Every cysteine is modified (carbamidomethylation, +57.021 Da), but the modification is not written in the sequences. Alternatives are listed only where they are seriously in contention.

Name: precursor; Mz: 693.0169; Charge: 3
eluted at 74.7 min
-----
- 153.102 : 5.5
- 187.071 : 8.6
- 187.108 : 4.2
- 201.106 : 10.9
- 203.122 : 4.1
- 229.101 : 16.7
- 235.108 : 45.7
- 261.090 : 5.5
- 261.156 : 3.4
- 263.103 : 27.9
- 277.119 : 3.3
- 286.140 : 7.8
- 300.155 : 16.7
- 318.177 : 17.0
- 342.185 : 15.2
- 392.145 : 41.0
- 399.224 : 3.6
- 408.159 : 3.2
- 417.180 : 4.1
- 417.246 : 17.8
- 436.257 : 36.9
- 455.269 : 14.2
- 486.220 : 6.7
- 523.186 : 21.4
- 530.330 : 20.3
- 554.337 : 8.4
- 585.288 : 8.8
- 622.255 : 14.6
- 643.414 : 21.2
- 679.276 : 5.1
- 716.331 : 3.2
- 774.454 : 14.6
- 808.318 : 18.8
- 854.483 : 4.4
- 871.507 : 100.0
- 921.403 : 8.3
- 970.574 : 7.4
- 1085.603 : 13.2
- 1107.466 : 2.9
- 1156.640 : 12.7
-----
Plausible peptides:
1) DFEMVGEIADVPMILVGNK, 99%
Modifications: none | Molecular formula: C92H149N21O29S2 | Share of listed intensity explained: 95% | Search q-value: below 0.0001 | Source protein: Probable extra-cytoplasmic solute receptor (H16_A0198, Q0KF71) | Location: 116-134 | Order not shown by the fragments: D1-F2, N18-K19
Peaks accounted for:
y2 261.16
y3 318.18
y4 417.25
y5 530.33
y6 643.41
y7 774.45
y8 871.51
y8++ 436.26
y9 970.57
y10 1085.60
y11 1156.64
b2 263.10
b3 392.15
b4 523.19
b5 622.26
b6 679.28
b7 808.32
b8 921.40
b10 1107.47
y8-NH3 854.48
a2 235.11
int. GE 187.07
int. PM-CO 201.11
int. PM 229.10
int. EM 261.09
int. FE 277.12
int. VGE 286.14
int. GEI 300.16
int. PMI 342.19
int. VGEI 399.22
int. FEM 408.16
int. EMVG 417.18
int. PMIL 455.27
int. PMILV 554.34

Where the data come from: Species: Cupriavidus necator H16. Recorded for this sample: strain: H16 (DSM 428); genome: GCA_000009285.2; material: whole cells; setting: chemostat steady state; medium: minimal medium, ammonium limitation (fructose carbon source); dilution rate: 0.20 per hour. The digest was prepared with trypsin. The instrument was Q Exactive HF, and the fragmentation method was HCD.